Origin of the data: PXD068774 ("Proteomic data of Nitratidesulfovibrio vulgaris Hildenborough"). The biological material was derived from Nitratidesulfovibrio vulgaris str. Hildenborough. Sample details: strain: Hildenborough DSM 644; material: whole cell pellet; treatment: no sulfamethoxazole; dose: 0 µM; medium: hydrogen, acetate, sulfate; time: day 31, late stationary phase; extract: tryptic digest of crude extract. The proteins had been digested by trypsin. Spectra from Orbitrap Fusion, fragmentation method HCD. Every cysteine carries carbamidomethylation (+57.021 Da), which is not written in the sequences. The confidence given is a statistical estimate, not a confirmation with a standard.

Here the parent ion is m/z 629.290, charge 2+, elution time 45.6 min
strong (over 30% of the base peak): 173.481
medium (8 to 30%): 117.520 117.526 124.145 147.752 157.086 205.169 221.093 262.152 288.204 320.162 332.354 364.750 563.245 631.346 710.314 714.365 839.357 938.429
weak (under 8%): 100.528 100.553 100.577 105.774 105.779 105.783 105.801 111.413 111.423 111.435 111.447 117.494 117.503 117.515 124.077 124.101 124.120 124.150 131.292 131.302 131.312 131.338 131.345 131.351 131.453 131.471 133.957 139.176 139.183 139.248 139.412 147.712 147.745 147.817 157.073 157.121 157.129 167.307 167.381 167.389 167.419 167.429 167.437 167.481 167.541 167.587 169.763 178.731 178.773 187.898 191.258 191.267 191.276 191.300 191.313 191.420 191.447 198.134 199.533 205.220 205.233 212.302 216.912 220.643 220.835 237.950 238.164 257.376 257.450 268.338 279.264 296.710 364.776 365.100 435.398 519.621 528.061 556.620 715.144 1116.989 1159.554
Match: YGVVEFDADSR
Probability: 99%
Chemical formula: C55H80N14O20; Monoisotopic mass: 1256.5673 Da; Observed mass: 1256.565 Da
Fragment matches: 839.357 = y7; 938.429 = y8; 320.162 = b3; 262.152 = y2; 710.314 = y6; 221.093 = b2; 563.245 = y5